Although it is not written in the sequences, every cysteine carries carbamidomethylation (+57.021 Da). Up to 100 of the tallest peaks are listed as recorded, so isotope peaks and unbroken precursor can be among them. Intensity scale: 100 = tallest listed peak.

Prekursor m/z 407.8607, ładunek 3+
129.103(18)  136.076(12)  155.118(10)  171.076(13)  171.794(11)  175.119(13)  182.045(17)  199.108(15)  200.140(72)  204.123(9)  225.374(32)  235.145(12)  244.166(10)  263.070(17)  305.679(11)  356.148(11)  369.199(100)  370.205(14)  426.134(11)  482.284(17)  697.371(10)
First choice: DM(ox)YVNTIGHR [very strong, 99%]
Modified residues: oxidation on M2; Formula: C51H80N16O17S; Monoisotopic mass: 1220.5608 Da; Intensity explained: 45%; Backbone bonds with an ion: 6 of 9; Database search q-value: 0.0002; Protein's organism: Mus musculus; Measured neutral mass: 1220.560 Da; Residues the ladder does not order: D1-M2, N5-T6, G8-H9
Ions assigned:
136.076: Y immonium
175.119: y1
263.070: b2
369.199: y3
370.205: y3 isotope
426.134: b3
482.284: y4
697.371: y6

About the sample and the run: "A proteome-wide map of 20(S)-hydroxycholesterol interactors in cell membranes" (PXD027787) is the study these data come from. The material is from Mus musculus. Protease for the digest: trypsin. Fragmentation by HCD.